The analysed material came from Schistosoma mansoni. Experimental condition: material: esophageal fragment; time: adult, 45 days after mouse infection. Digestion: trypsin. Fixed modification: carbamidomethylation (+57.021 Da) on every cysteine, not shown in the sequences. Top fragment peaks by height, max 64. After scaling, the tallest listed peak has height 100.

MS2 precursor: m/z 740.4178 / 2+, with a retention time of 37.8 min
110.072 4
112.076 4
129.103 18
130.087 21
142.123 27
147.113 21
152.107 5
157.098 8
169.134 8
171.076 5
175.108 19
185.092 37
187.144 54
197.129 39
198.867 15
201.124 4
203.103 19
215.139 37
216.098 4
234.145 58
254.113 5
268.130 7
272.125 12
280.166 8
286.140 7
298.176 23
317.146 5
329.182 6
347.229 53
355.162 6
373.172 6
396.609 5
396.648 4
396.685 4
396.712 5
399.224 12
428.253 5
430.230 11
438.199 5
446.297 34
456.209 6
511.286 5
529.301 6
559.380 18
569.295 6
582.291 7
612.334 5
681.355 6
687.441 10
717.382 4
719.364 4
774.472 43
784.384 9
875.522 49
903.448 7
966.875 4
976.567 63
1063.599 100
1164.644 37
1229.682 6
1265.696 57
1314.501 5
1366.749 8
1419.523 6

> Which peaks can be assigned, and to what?
147.113 = y1 +K; 234.145 = y2 +S; 347.229 = y3 +I; 446.297 = y4 +V; 559.380 = y5 +L; 687.441 = y6 +Q; 774.472 = y7 +S; 875.522 = y8 +T; 976.567 = y9 +T; 1063.599 = y10 +S; 1164.644 = y11 +T; 1265.696 = y12 +T; 1366.749 = y13 +T; 215.139 = b2 +IT; 129.103 = y1-H2O; 130.087 = y1-NH3; 197.129 = b2-H2O; 298.176 = b3-H2O; 399.224 = b4-H2O; 903.448 = b9-H2O; 187.144 = a2; 175.108 = int(TT-CO); 185.092 = int(TT-H2O); 201.124 = int(IS); 203.103 = int(TT); 216.098 = int(SQ); 317.146 = int(TSQ); 329.182 = int(SQL); 428.253 = int(SQLV); 430.230 = int(TSQL)

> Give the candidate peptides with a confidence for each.
ITTTSTTSQLVISK [secure]

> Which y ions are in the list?
y1, y2, y3, y4, y5, y6, y7, y8, y9, y10, y11, y12 and y13.

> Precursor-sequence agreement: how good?
Calc. m/z 740.4169, error +1.3 ppm.

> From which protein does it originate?
Nesprin-1 (A0A5K4FED1), residues 3442 to 3455; number of other genes with the same peptide: 2.

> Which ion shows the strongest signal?
The peak at m/z 1063.599 comes from y10, that is, the last 10 residues (STTSQLVISK), charge 1+.